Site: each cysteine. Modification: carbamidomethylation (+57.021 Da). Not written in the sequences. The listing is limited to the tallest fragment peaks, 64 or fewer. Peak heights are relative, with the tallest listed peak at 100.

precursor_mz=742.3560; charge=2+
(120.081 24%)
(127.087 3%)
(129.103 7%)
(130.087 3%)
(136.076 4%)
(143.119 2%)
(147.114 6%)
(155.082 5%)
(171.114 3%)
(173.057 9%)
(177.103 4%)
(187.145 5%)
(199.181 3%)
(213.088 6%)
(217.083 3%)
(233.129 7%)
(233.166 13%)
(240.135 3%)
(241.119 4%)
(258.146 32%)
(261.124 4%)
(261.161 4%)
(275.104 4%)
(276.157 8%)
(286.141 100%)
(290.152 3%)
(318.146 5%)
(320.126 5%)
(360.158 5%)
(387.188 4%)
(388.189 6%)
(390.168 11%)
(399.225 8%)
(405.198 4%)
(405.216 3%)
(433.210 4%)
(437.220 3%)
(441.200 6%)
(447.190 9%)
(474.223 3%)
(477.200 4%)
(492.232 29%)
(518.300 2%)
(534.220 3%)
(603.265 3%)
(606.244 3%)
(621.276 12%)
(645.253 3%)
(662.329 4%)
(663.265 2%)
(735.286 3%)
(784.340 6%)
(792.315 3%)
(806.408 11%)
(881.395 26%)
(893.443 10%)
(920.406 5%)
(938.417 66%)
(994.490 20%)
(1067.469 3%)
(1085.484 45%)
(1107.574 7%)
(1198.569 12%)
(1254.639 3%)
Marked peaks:
  147.114 y1 +K
  276.157 y2 +E
  405.198 y3 +Q[Deamidated]
  492.232 y4 +S
  621.276 y5 +E
  784.340 y6 +Y
  881.395 y7 +P
  441.200 y7(2+)
  938.417 y8 +G
  1085.484 y9 +F
  1198.569 y10 +L
  173.057 b2 +DG
  286.141 b3 +L
  399.225 b4 +L
  129.103 y1-18
  130.087 y1-17
  387.188 y3-18
  474.223 y4-18
  603.265 y5-18
  920.406 y8-18
  1067.469 y9-18
  258.146 a3
  127.087 internal GP-28
  143.119 internal GL-28
  155.082 internal GP
  171.114 internal GL
  217.083 internal ES
  233.129 internal PY-28
  233.166 internal LF-28
  261.124 internal PY
  261.161 internal LF
  318.146 internal GPY
  390.168 internal PYE
  447.190 internal GPYE
  477.200 internal PYES
  606.244 internal PYESQ[Deamidated]
  735.286 internal PYESQ[Deamidated]E
  120.081 imm(F)
  136.076 imm(Y)
Best hit: DGLLFGPYESQ[Deamidated]EK
Certainty: very strong
Lower-ranked matches: -
Modifications: deamidation on Q11; Chemical formula: C67H98N14O24; Theoretical neutral mass: 1482.6878 Da; Cleavages seen: 11 of 12; Source protein: Dimethylglycine dehydrogenase, mitochondrial (DMGDH, Q9UI17); Location: 305-317; Species: Homo sapiens; Precursor neutral mass: 1482.697 Da

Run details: The sample was prepared from Homo sapiens. The sample: clinical group: histologically normal; time: adult; material: liver; extract: basic reversed-phase peptide fractionation; method: basic reversed-phase fractionation, LTQ Orbitrap Velos; fraction: 03. Proteins were subjected to digestion with trypsin. Fragmentation = HCD.